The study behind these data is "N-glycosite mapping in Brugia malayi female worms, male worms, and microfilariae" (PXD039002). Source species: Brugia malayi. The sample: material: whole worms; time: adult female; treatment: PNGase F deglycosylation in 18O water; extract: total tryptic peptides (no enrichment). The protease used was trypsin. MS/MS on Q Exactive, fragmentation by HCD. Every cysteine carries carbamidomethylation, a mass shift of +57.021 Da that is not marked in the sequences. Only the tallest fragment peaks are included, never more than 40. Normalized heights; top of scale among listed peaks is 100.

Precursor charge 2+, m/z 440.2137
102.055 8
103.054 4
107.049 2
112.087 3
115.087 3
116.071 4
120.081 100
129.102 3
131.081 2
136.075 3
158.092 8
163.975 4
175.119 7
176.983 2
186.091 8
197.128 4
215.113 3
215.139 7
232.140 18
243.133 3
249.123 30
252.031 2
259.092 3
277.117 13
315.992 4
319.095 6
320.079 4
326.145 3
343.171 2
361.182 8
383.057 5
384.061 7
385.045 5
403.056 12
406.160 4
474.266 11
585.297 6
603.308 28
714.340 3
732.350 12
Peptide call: FEEIEGR
Conf.: 0.99
PTMs: none; Molecular formula: C38H58N10O14; Calculated monoisotopic mass: 878.4134 Da; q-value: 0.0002; Measured neutral mass: 878.413 Da; Order not fixed by the main ion series: none
Peak identities: 102.055 [Imm-E], 112.087 [Imm-R-NH3], 120.081 [Imm-F], 158.092 [y1-NH3], 175.119 [y1], 215.113 [y2-NH3], 215.139 [EI-CO internal], 232.140 [y2], 243.133 [EI internal], 249.123 [a2], 259.092 [EE internal], 277.117 [b2], 343.171 [y3-H2O], 361.182 [y3], 406.160 [b3], 474.266 [y4], 585.297 [y5-H2O], 603.308 [y5], 714.340 [y6-H2O], 732.350 [y6]